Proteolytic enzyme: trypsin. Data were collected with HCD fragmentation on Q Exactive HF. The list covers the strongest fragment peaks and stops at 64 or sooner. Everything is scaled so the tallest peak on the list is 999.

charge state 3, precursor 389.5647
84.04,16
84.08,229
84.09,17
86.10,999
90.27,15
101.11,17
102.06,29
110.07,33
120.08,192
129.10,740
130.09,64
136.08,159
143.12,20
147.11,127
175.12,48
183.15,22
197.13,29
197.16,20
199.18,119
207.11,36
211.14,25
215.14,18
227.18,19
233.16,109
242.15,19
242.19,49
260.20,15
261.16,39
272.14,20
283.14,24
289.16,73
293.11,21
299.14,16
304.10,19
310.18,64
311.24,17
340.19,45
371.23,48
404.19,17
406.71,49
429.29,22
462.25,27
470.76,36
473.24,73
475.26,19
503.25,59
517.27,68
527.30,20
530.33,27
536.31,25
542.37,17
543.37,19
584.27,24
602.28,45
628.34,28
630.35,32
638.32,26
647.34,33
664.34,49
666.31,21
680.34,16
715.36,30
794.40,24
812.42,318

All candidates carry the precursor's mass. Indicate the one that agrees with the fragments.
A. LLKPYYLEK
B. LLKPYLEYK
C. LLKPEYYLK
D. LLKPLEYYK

Candidate D: LLKPLEYYK.

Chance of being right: 99%
Peak annotations:
y1 147.11
y2 310.18
y3 473.24
y4 602.28
y5 715.36
y6 812.42
y6 2+ 406.71
y7 2+ 470.76
y8 2+ 527.30
b2 227.18
y1-H2O 129.10
y1-NH3 130.09
y4-H2O 584.27
y6-H2O 794.40
y7-NH3 2+ 462.25
a2 199.18
internal PL-CO 183.15
internal PL 211.14
internal LK 242.19
internal EY 293.11
internal PLE 340.19
internal PLEY 503.25
internal PLEYY 666.31
imm. E-H2O 84.04
imm. K-NH3 84.08
imm. L/I 86.10
imm. K 101.11
imm. E 102.06
imm. Y 136.08